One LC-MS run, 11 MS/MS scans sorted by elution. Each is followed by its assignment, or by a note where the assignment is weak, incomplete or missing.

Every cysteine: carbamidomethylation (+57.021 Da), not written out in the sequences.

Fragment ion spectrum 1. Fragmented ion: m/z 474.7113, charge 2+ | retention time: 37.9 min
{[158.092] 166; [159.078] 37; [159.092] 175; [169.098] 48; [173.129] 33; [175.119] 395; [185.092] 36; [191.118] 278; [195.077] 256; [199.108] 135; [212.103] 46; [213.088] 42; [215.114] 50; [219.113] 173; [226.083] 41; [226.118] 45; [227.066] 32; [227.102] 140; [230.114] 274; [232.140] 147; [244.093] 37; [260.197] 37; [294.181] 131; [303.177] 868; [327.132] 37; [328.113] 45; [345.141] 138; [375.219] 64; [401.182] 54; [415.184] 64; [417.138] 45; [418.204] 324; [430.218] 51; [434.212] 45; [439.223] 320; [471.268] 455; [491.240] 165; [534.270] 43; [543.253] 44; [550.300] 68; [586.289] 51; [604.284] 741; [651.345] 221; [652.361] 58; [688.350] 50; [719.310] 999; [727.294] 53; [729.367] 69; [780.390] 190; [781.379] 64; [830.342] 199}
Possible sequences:
#1 TQDWDAGR: secure, 99%
Calculated monoisotopic mass: 947.4097 Da
Peaks accounted for:
* 719.310 = y6
* 303.177 = y3
* 604.284 = y5
* 175.119 = y1
* 418.204 = y4
* 230.114 = b2
* 830.342 = y7-NH3
* 159.092 = imm. W
* 158.092 = y1-NH3
* 232.140 = y2
* 345.141 = b3
* 415.184 = y7-H2O++
* 401.182 = y4-NH3
* 215.114 = y2-NH3
* 212.103 = b2-H2O
* 328.113 = b3-NH3
* 417.138 = internal DWD
* 213.088 = b2-NH3
* 244.093 = internal QD
* 327.132 = b3-H2O

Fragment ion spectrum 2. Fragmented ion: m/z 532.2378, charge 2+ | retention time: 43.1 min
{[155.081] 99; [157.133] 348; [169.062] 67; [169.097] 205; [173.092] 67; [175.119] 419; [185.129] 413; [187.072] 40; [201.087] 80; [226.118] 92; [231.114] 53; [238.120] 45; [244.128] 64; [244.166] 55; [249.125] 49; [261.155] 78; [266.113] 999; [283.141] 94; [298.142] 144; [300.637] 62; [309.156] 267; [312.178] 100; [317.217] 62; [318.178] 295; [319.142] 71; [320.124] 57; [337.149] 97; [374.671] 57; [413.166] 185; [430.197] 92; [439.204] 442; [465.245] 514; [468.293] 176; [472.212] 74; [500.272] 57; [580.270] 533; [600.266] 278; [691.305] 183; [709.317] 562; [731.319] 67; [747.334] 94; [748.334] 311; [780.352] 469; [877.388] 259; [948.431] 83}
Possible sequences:
#1 EGPAEDFGNK: secure, 99%
Calculated monoisotopic mass: 1062.4618 Da
Peaks accounted for:
* 266.113 = b3-H2O
* 709.317 = y6
* 580.270 = y5
* 465.245 = y4
* 780.352 = y7
* 439.204 = y8++
* 318.178 = y3
* 877.388 = y8
* 169.097 = internal PA
* 413.166 = internal PAED
* 691.305 = y6-H2O
* 298.142 = internal PAE
* 155.081 = internal GP
* 337.149 = b4-H2O
* 430.197 = y8-H2O++
* 226.118 = internal GPA
* 201.087 = internal AE
* 261.155 = y2
* 319.142 = internal FGN
* 169.062 = b2-H2O
* 173.092 = internal AE-CO
* 244.128 = y2-NH3
* 320.124 = internal DFG
* 187.072 = b2

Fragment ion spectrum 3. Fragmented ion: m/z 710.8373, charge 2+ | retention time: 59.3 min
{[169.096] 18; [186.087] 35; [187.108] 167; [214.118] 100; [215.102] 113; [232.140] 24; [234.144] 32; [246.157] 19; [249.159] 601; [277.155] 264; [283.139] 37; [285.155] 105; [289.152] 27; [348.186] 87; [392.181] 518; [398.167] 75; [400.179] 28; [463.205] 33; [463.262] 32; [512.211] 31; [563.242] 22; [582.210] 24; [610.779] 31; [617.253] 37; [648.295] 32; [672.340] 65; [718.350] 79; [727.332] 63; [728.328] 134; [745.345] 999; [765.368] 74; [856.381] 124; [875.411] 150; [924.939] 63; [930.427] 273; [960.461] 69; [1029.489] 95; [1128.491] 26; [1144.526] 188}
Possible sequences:
#1 YLDVGQPGQDNSK: secure, 99%
Calculated monoisotopic mass: 1419.6630 Da
Peaks accounted for:
* 745.345 = y7
* 249.159 = a2
* 392.181 = b3
* 930.427 = y9
* 277.155 = b2
* 1144.526 = y11
* 187.108 = internal DV-CO
* 728.328 = y7-NH3
* 856.381 = y8-NH3
* 215.102 = internal DV
* 285.155 = internal VGQ
* 1029.489 = y10
* 348.186 = y3
* 398.167 = internal PGQD
* 727.332 = y7-H2O
* 283.139 = internal GQP
* 186.087 = internal GQ
* 648.295 = y6
* 234.144 = y2
* 512.211 = internal PGQDN
* 400.179 = internal DVGQ

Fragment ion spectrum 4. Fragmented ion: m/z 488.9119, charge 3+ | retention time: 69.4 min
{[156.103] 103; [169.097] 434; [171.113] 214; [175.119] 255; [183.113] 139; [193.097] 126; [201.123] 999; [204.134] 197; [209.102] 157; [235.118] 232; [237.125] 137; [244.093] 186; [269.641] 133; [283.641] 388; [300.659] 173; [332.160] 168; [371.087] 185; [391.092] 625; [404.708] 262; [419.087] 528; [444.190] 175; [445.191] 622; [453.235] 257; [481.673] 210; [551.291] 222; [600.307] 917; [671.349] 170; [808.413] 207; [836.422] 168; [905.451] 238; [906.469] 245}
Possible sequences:
#1 DIPAYPHAPEQAR: probable, 90%
Calculated monoisotopic mass: 1463.7157 Da
Peaks accounted for:
* 201.123 = a2
* 600.307 = y5
* 404.708 = y7++
* 453.235 = y8++
* 175.119 = y1
* 905.451 = y8
* 808.413 = y7
* 300.659 = y5++
* 671.349 = y6
* 332.160 = internal PAY

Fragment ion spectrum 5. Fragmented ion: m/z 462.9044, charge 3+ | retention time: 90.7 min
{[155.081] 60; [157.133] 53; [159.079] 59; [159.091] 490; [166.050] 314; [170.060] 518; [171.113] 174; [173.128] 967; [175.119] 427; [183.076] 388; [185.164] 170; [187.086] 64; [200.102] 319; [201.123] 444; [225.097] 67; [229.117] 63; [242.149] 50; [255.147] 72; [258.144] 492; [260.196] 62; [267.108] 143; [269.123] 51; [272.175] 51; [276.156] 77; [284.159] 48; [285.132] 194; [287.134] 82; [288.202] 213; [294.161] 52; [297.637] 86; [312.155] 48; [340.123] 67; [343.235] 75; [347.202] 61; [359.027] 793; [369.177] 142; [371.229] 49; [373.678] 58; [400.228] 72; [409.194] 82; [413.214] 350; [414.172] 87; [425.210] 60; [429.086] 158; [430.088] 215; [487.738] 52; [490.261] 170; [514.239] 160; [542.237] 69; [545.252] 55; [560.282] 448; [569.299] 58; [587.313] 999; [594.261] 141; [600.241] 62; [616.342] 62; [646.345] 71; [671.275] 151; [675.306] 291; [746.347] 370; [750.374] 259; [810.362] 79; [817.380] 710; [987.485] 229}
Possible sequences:
#1 AQSLGIAADFHEK: secure, 99%
Calculated monoisotopic mass: 1385.6939 Da
Peaks accounted for:
* 817.380 = y7
* 258.144 = y2-H2O
* 560.282 = y4
* 183.076 = b2-NH3
* 746.347 = y6
* 413.214 = y3
* 200.102 = b2
* 675.306 = y5
* 987.485 = y9
* 414.172 = internal FHE
* 287.134 = b3
* 409.194 = y7++
* 276.156 = y2
* 373.678 = y6++
* 269.123 = b3-H2O
* 242.149 = internal GIA
* 371.229 = internal SLGI

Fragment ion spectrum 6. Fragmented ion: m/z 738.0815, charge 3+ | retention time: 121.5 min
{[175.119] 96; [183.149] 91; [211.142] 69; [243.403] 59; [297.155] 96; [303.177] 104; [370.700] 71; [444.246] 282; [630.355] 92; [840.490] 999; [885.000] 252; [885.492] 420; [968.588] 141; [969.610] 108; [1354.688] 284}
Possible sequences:
#1 KVTDPQAYEVLKPIVVEQR: probable, 90%
Calculated monoisotopic mass: 2211.2263 Da
Peaks accounted for:
* 840.490 = y7
* 444.246 = b4
* 885.000 = y15++
* 968.588 = y8
* 303.177 = y2
* 297.155 = internal PQA
* 175.119 = y1
* 630.355 = y5
* 370.700 = b7++
* 211.142 = b2-NH3

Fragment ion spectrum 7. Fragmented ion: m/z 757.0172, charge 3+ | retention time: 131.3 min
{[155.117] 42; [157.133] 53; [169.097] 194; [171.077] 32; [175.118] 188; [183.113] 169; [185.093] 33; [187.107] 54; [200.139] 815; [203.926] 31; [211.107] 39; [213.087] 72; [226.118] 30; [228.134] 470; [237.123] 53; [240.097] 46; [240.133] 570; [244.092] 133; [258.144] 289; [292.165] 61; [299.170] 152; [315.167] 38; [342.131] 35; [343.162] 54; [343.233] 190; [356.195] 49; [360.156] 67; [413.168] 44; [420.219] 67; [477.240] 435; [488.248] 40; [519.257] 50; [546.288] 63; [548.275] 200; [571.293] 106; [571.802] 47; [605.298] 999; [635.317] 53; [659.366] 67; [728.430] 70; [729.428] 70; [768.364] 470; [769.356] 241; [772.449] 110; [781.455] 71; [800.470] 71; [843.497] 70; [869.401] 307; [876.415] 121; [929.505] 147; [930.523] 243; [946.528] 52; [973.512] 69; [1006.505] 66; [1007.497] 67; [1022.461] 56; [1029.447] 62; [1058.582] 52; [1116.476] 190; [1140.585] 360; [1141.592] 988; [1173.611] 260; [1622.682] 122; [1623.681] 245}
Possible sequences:
#1 NLAGYKPDFFSCTYGAGGSTR: secure, 99%
Calculated monoisotopic mass: 2268.0270 Da
Peaks accounted for:
* 605.298 = y7
* 200.139 = a2
* 228.134 = b2
* 768.364 = y8
* 477.240 = y5
* 869.401 = y9
* 548.275 = y6
* 1116.476 = y11
* 175.118 = y1
* 299.170 = b3
* 1622.682 = y15
* 213.087 = internal PD
* 360.156 = internal PDF
* 420.219 = y4
* 1006.505 = b9
* 1029.447 = y10
* 292.165 = internal YK
* 519.257 = b5
* 356.195 = b4
* 488.248 = internal KPDF
* 211.107 = b2-NH3
* 185.093 = internal PD-CO

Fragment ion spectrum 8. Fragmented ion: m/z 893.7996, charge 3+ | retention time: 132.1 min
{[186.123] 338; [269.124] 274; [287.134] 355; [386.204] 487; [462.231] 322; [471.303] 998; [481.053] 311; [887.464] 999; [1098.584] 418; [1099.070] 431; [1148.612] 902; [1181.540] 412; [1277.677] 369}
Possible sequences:
#1 ATNVVDNYQQLGVVYKGPFDARPK: uncertain, 60%
Peaks accounted for:
* 887.464 = y8
* 471.303 = y4
* 386.204 = b4
* 1277.677 = y11
* 287.134 = b3
* 186.123 = internal KG
* 269.124 = b3-H2O

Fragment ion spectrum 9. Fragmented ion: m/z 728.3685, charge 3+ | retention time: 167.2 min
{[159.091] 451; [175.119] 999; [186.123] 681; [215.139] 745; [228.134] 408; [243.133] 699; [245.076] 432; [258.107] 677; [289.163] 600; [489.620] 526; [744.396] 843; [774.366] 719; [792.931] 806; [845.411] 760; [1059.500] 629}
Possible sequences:
#1 AGEIASPGQVTLDVAEQLDNR: probable, 90%
Calculated monoisotopic mass: 2182.0866 Da
Peaks accounted for:
* 175.119 = y1
* 845.411 = y7
* 215.139 = internal TL
* 774.366 = y6
* 243.133 = internal EI
* 258.107 = b3
* 1059.500 = y9
* 289.163 = y2
* 228.134 = internal QV

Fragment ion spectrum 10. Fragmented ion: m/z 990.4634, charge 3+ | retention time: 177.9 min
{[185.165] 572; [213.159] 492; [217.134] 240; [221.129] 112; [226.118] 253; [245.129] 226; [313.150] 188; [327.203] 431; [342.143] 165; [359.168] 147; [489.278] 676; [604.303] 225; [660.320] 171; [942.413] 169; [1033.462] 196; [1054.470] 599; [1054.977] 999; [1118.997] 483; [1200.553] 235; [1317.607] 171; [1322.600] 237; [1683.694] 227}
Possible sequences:
#1 VINPFYGAPQSIYSDHFQWDDGVTGR: probable, 90%
Calculated monoisotopic mass: 2968.3780 Da
Peaks accounted for:
* 1054.977 = y18++ isotope
* 489.278 = y5
* 1054.470 = y18++
* 185.165 = a2
* 213.159 = b2
* 327.203 = b3
* 226.118 = internal PQ
* 217.134 = internal PF-CO
* 245.129 = internal PF
* 604.303 = y6
* 1033.462 = y9
* 313.150 = internal PQS
* 1317.607 = y11
* 359.168 = internal NPF

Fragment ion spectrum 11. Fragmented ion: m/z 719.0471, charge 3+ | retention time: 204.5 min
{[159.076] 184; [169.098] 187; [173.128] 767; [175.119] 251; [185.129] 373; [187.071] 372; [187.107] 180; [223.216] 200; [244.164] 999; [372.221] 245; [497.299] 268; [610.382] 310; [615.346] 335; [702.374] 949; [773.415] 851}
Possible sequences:
#1 GEDSEAALGALLAALASATAGAPK: probable, 90%
Calculated monoisotopic mass: 2154.1168 Da
Peaks accounted for:
* 244.164 = y2
* 702.374 = y8
* 773.415 = y9
* 185.129 = internal AL
* 187.071 = b2
* 615.346 = y7
* 372.221 = y4
* 169.098 = internal AP
* 159.076 = a2

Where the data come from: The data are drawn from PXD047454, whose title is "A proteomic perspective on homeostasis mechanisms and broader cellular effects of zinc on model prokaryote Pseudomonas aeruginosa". The analysed material came from Pseudomonas aeruginosa PAO1. Cell pellets lysed in HEPES/SDS, benzonase, DTT/iodoacetamide, magnetic bead (SP3-like) clean-up, trypsin digestion; C18 nanoLC 240-min gradient on Q Exactive, DDA top10 and DIA 24 m/z windows. Conditions of this sample: material: cells; medium: M9 minimal medium; time: 16 h (mid-log phase). Cleavage enzyme: trypsin. The measurements were made on Q Exactive.